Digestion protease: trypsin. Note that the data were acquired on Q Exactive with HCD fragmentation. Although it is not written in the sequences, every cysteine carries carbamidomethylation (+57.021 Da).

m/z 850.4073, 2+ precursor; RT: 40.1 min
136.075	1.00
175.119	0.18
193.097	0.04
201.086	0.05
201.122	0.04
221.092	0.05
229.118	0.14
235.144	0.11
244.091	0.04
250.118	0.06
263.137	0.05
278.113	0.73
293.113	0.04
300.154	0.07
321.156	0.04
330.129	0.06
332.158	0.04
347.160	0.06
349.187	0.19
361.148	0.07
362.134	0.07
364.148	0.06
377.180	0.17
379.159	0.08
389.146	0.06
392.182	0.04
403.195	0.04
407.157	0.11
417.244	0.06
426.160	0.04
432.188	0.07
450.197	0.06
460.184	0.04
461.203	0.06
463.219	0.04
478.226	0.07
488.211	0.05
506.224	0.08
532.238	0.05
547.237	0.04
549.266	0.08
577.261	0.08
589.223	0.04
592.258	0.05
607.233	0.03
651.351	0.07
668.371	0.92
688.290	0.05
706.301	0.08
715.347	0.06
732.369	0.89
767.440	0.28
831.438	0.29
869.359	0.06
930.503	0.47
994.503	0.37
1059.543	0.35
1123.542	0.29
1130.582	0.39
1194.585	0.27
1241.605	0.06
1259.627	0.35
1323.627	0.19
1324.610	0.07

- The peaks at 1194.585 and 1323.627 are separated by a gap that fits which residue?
  The difference is 129.042, which corresponds to glutamate (E), residue mass 129.043.

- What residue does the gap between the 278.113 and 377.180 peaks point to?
  The difference is 99.067, which corresponds to valine (V), residue mass 99.068.

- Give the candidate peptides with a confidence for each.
  GGYVEAEYVPAM(+15.99)LER
ID confidence: 99%
Other possibilities: n/a

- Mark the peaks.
  136.08 is imm Y, 175.12 is y1, 193.10 is int. GY-CO, 201.09 is int. EA, 201.12 is int. VE-CO, 221.09 is int. GY, 229.12 is int. VE, 235.14 is int. YV-CO, 250.12 is a3, 263.14 is int. YV, 278.11 is b3, 293.11 is int. EY, 300.15 is int. VEA, 330.13 is int. EAE, 349.19 is a4, 364.15 is int. AEY, 377.18 is b4, 392.18 is int. YVE, 417.24 is y3, 461.20 is int. AM(+15.99)LE, 463.22 is int. YVEA, 478.23 is a5, 488.21 is b5-H2O, 506.22 is b5, 549.27 is a6, 577.26 is b6, 668.37 is y6-CH4SO, 688.29 is b7-H2O, 706.30 is b7, 715.35 is y6-NH3, 732.37 is y6, 767.44 is y7-CH4SO, 831.44 is y7, 869.36 is b8, 930.50 is y8-CH4SO, 994.50 is y8, 1059.54 is y9-CH4SO, 1123.54 is y9, 1130.58 is y10-CH4SO, 1194.59 is y10, 1259.63 is y11-CH4SO, 1323.63 is y11

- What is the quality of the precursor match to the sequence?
  Theoretical m/z 850.4034; mass error +4.5 ppm.